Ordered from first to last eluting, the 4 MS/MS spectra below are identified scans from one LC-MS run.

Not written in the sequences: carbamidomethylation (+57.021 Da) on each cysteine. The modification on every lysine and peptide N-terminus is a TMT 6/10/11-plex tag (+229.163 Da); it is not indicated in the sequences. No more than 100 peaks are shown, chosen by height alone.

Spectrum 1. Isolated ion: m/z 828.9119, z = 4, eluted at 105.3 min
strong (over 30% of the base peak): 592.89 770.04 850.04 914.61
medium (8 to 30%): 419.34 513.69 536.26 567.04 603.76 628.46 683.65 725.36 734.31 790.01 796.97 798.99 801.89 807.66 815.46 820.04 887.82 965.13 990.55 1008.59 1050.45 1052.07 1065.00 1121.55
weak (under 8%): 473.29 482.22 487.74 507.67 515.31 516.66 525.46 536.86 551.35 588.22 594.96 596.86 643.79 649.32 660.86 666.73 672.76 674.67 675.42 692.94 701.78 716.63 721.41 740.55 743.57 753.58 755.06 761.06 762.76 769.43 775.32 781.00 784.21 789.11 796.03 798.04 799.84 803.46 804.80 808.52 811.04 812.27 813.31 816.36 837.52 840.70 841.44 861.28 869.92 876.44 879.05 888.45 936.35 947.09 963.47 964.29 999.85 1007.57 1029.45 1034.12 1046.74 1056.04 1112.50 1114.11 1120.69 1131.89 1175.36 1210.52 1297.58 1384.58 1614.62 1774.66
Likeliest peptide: LGSTSSNSSCSSTECPGEAIPHPPGLPK - 0.99
Calculated monoisotopic mass: 3311.6168 Da; Share of listed intensity explained: 60%; Bonds covered: 17 of 27; Residues the ladder does not order: L1-T4, S6-N7, P16-E18, P21-H22, P24-L26, P27-K28
Labelled peaks:
- 770.04: y13 2+
- 850.04: y14 2+
- 914.61: y15 2+
- 592.89: y9 2+
- 798.99: b14-H2O 2+
- 1065.00: b19 2+
- 536.26: y8 2+
- 628.46: y10 2+
- 965.13: y16 2+ or b17 2+
- 1121.55: b20 2+
- 567.04: y14 3+
- 419.34: y6 2+
- 807.66: b14 2+ or y21-NH3 3+
- 1052.07: y18 2+
- 887.82: b15 2+
- 1008.59: y17 2+
- 1050.45: b9
- 963.47: b8
- 1029.45: b18 2+
- 1614.62: b14
- 1774.66: b15
- 1210.52: b10
- 1297.58: b11
- 876.44: b7
- 837.52: y6
- 675.42: b5
- 473.29: y2
- 588.22: b4
- 1384.58: b12
- 964.29: b8 13C
- 740.55: y5

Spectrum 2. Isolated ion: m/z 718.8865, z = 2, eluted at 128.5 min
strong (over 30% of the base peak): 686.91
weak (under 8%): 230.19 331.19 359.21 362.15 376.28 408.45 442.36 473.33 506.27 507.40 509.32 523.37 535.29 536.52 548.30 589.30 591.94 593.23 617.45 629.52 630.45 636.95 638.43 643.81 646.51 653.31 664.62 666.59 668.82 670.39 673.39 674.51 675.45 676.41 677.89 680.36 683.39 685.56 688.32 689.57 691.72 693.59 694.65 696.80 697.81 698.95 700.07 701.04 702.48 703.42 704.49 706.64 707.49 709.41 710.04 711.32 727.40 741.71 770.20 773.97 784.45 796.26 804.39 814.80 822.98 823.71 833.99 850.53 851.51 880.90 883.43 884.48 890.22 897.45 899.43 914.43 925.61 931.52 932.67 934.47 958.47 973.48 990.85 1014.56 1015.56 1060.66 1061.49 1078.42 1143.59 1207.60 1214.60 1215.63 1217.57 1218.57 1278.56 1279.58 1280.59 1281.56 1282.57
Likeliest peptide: EM[Oxidation]FGGFFK - 0.90
Calculated monoisotopic mass: 1435.7576 Da; Share of listed intensity explained: 2%; Bonds covered: 0 of 7; Residues the ladder does not order: E1-K8
Labelled peaks:
- 710.04: precursor-H2O 2+

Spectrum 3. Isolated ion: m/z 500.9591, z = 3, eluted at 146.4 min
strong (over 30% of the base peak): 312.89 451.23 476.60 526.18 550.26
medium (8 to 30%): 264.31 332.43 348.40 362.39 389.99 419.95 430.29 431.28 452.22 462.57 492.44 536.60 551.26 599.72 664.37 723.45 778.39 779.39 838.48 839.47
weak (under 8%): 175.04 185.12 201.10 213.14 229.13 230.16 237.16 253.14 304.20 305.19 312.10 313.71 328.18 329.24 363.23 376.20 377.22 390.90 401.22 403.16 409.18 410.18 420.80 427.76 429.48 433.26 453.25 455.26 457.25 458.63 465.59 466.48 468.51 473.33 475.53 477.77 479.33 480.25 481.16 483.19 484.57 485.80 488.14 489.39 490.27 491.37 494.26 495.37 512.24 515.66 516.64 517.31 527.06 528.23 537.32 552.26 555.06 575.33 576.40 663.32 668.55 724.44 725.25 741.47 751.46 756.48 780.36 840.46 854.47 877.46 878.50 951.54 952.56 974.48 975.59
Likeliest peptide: TVPPVDIVFER - 0.99
Calculated monoisotopic mass: 1499.8551 Da; Share of listed intensity explained: 66%; Bonds covered: 9 of 10; Residues the ladder does not order: T1-V2
Labelled peaks:
- 476.60: b7 2+
- 526.18: b8 2+
- 451.23: y3
- 550.26: y4
- 312.89: b4 2+
- 419.95: b6 2+
- 264.31: b3 2+
- 362.39: b5 2+
- 430.29: b2
- 778.39: y6
- 838.48: b6
- 389.99: y6 2+
- 536.60: y9 2+
- 599.72: b9 2+
- 723.45: b5
- 664.37: b10 2+
- 332.43: y5 2+
- 663.32: y5
- 304.20: y2

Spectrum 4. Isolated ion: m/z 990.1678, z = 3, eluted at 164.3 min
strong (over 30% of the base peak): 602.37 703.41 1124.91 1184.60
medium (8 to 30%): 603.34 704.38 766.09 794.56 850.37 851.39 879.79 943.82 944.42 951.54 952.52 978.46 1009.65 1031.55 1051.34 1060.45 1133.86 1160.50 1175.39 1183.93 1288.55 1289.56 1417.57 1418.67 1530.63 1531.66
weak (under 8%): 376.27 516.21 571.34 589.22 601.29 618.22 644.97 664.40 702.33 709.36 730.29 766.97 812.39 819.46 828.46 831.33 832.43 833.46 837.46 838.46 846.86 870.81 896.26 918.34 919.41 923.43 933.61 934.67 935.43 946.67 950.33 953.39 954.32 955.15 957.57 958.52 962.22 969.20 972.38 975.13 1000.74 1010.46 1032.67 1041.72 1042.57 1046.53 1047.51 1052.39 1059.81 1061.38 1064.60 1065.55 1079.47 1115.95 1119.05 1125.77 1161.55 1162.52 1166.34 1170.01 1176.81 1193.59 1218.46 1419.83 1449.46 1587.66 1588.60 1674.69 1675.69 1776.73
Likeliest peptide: DLCDGQLEGAEIGSTEITFTPEK - 0.99
Calculated monoisotopic mass: 2967.4789 Da; Share of listed intensity explained: 65%; Bonds covered: 16 of 22; Residues the ladder does not order: D1-C3, D4-Q6, G9-A10, P21-E22
Labelled peaks:
- 1124.91: b19-H2O 2+
- 602.37: y3
- 703.41: y4
- 1009.65: b17 2+
- 603.34: y3 13C
- 1060.45: b18 2+
- 704.38: y4 13C
- 850.37: y5
- 1531.66: b12 13C
- 1183.93: b20 2+
- 951.54: y6
- 1530.63: b12
- 1417.57: b11
- 1288.55: b10
- 851.39: y5 13C
- 943.82: b16-H2O 2+
- 1160.50: b8
- 794.56: b13 2+
- 1418.67: b11 13C
- 1133.86: b19 2+
- 766.09: b12 2+
- 1289.56: b10 13C
- 952.52: y6 13C
- 1031.55: b7
- 918.34: b6
- 376.27: y1
- 1161.55: b8 13C
- 1064.60: y7
- 1065.55: y7 13C
- 1046.53: y7-H2O
- 1587.66: b13
- 1193.59: y8
- 1588.60: b13 13C
- 1674.69: b14
- 919.41: b6 13C
- 1032.67: b7 13C
- 709.36: b11 2+
- 618.22: b3
- 1675.69: b14 13C

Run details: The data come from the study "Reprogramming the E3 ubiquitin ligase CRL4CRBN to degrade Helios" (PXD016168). Species of origin: Homo sapiens. Recorded for this sample: run type: fraction series; strain: Jurkat; material: cells; health: T-cell acute lymphoblastic leukemia cell line; time: 4 hours; tmt channels: vehicle (DMSO) x3, ALV1 1 µM, ALV2 1 µM; fraction: 1. Proteins were subjected to digestion with trypsin. Precursors were fragmented using CID; instrument: Orbitrap Fusion Lumos. Fragment tolerance: 0.5 m/z.